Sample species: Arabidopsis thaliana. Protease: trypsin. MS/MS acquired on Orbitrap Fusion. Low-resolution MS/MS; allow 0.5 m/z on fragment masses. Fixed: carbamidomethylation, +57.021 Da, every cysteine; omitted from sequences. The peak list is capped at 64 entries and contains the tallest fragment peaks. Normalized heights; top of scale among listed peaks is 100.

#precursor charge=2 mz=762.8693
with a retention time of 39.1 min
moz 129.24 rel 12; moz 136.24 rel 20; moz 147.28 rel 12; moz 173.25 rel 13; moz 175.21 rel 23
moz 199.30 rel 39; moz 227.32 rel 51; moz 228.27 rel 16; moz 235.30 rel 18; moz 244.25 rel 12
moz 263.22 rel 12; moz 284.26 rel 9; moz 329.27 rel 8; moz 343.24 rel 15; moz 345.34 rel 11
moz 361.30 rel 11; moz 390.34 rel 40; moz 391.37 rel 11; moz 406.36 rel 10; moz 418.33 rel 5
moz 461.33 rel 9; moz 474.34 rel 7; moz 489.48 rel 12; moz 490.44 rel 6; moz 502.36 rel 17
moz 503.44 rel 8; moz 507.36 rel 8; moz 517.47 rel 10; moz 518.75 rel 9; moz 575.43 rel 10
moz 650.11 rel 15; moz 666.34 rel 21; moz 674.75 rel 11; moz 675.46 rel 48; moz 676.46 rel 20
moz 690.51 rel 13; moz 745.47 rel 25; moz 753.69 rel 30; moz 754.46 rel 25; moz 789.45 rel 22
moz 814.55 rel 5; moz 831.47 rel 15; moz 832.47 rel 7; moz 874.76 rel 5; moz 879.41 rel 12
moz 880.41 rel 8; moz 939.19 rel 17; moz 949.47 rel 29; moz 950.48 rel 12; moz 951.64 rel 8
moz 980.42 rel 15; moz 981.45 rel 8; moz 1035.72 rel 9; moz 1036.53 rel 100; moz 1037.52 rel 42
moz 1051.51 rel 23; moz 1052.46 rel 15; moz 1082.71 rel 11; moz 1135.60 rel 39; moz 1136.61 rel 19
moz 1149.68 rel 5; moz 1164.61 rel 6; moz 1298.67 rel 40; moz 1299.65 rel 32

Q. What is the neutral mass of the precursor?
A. In daltons, 1523.724, from (m/z − 1.00728) × 2.

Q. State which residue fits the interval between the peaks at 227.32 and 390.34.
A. With a residue mass of 163.06, tyrosine (Y) matches the gap of 163.02.

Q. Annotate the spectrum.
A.
1036.53,y9
227.32,b2
675.46,y6
1037.52,y9 isotope
1298.67,y11
390.34,b3
1135.60,y10
199.30,a2
1299.65,y11 isotope
753.69,precursor-H2O++
949.47,y8
175.21,y1
789.45,y7
676.46,y6 isotope
136.24,immonium Y
1136.61,y10 isotope
650.11,y11++
489.48,b4
950.48,y8 isotope
391.37,b3 isotope
406.36,y3
461.33,a4
518.75,y9++
507.36,y4
329.27,y6-H2O++

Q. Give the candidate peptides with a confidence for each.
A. {"IIYVSCNPATCAR": "almost certain"}